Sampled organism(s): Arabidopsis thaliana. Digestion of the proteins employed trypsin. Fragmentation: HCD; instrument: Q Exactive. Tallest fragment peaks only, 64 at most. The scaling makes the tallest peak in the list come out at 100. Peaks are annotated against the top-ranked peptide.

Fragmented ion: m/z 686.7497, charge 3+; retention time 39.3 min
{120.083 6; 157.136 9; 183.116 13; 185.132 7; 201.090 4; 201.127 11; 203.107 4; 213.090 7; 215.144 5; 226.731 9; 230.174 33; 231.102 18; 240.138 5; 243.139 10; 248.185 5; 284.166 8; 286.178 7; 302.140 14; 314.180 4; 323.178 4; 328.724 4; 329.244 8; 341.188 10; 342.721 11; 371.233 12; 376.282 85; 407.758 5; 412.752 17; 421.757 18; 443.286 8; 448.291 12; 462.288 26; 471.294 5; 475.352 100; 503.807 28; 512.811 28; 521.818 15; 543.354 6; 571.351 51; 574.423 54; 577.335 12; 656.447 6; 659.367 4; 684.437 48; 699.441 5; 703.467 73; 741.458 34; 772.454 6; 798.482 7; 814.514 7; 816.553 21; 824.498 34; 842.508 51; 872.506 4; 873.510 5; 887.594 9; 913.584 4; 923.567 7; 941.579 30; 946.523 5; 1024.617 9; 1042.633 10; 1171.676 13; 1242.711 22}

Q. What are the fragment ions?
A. y1 = 376.28, y2 = 475.35, y3 = 574.42, y4 = 703.47, y5 = 816.55, y6 = 887.59, b1 = 329.24, b2 = 443.29, b3 = 571.35, b4 = 684.44, b5 = 741.46, b6 = 842.51, b7 = 941.58, b8 = 1042.63, b9 = 1171.68, b10 = 1242.71, b6-H2O = 824.50, b7-H2O = 923.57, b8-H2O = 1024.62, a3 = 543.35, a4 = 656.45, a6 = 814.51, a7 = 913.58, int AI-CO = 157.14, int TV-H2O = 183.12, int AI = 185.13, int EA = 201.09, int TV = 201.13, int TE-CO = 203.11, int TE-H2O = 213.09, int IE-CO = 215.14, int TE = 231.10, int IE = 243.14, int TEA = 302.14, int EAI = 314.18, int IGTV = 371.23, intact tag = 230.17

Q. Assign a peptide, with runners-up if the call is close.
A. [TMT6plex]-VNQIGTVTEAIEVVK[TMT6plex] (confident, 99%)

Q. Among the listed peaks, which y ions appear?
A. y1, y2, y3, y4, y5 and y6.

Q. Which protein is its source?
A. Cytosolic enolase 3 (ENO3, Q9ZW34), residues 387 to 401 (not unique: other genes encoding it, 2).

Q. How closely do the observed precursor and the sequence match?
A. Against the calculated m/z of 686.7452, the error is +6.5 ppm.

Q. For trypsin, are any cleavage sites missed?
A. Zero.